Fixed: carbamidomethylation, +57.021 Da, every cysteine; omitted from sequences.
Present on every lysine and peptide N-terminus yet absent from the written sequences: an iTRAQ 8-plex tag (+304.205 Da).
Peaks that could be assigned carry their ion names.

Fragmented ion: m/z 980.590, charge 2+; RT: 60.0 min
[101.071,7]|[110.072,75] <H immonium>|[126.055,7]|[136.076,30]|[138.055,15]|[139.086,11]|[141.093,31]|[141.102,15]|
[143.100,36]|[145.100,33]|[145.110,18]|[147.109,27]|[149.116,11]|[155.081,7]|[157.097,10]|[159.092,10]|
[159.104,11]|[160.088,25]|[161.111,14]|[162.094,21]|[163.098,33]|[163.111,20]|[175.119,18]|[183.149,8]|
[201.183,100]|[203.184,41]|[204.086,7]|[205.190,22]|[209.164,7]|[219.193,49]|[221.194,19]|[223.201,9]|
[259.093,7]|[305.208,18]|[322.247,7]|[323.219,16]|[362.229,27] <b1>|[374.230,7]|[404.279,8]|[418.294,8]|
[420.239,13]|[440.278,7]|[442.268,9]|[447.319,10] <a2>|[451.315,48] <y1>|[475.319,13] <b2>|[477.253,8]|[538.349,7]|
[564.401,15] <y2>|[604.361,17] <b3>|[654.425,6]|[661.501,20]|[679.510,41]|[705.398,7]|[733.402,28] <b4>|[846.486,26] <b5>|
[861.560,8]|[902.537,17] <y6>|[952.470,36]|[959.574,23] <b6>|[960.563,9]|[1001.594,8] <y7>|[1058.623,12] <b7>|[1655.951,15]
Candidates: {"GLEQ(+0.98)LLVGGSHLK": 0.99}
Modified residues: deamidation on Q4 | Cleavages seen: 9 of 12 | Source protein: Collagen alpha-1(VI) chain (COL6A1, P12109) | Residues: 136-148 | Species: Homo sapiens | Order not shown by the fragments: G8-H11

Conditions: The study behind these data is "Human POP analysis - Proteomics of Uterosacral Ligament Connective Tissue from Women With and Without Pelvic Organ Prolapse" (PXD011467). The sample comes from Homo sapiens. Conditions of this sample: material: uterosacral ligament connective tissue. The protease here was trypsin. The instrument in this experiment was Q Exactive.